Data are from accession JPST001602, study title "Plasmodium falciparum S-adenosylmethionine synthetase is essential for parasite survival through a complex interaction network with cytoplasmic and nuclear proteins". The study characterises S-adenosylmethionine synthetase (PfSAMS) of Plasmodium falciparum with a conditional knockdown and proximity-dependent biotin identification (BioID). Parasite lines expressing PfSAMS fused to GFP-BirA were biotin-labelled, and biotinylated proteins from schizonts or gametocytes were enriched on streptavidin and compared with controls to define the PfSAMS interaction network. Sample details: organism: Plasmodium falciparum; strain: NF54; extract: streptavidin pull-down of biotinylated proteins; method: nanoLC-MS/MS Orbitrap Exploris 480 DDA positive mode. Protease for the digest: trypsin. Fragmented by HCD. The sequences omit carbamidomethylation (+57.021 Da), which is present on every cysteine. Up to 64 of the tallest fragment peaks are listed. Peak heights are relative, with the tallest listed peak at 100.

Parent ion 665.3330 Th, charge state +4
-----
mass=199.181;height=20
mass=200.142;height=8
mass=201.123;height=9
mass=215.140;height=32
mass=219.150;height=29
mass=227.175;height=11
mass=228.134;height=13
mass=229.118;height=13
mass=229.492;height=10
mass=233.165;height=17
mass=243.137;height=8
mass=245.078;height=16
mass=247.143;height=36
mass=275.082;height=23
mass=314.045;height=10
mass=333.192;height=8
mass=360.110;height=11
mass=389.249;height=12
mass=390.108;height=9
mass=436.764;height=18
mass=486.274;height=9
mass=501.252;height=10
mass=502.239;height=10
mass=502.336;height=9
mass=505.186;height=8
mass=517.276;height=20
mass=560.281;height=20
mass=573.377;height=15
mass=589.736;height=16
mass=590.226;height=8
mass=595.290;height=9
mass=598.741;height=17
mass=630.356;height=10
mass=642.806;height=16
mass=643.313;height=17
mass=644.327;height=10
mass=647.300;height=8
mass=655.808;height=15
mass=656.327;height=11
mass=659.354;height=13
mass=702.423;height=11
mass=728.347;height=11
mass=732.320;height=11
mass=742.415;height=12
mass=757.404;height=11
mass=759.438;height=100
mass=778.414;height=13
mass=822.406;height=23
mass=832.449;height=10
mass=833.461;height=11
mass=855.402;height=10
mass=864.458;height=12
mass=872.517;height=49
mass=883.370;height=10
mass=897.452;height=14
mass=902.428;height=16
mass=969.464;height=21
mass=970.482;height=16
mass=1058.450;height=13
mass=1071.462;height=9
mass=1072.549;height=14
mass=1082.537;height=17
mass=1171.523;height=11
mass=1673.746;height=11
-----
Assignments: y3 at 389.249, y4 at 502.336, y5 at 573.377, y6 at 702.423, y7 at 759.438, y8 at 872.517, y8(2+) at 436.764, b2 at 275.082, b3 at 390.108, y7-NH3 at 742.415
Candidates, best first:
1. NCDILIHEATFDDELLGEAINKK: very likely, 90%
Mods: only the fixed ones | Explained intensity: 26% | Bonds covered: 8 of 22 | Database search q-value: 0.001 | Measured neutral mass: 2657.303 Da | Order taken from the database: N1-C2, I4-L15, N21-K23